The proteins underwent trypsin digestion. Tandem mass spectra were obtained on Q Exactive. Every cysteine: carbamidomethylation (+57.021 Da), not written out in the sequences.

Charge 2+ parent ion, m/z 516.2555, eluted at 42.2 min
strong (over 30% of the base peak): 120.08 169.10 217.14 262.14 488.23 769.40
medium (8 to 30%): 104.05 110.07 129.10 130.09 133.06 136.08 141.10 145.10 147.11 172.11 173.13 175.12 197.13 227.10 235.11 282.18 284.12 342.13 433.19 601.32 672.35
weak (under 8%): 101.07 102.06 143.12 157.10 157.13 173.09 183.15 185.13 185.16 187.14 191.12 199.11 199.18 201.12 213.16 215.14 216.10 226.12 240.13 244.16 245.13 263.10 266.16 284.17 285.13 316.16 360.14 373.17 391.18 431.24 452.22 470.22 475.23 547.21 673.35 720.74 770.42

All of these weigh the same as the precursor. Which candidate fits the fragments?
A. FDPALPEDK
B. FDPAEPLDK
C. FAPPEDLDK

Answer: A

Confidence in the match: 99%
Ion assignments: 102.06 is imm E, 120.08 is imm F, 129.10 is y1-H2O, 130.09 is y1-NH3, 141.10 is internal PA-CO, 147.11 is y1, 157.13 is internal AL-CO, 169.10 is internal PA, 185.13 is internal AL, 199.11 is internal PE-CO, 227.10 is internal PE, 235.11 is a2, 262.14 is y2, 263.10 is b2, 282.18 is internal PAL, 284.12 is internal DPA, 342.13 is internal PED, 373.17 is y3-H2O, 391.18 is y3, 470.22 is y4-H2O, 488.23 is y4, 601.32 is y5, 672.35 is y6, 769.40 is y7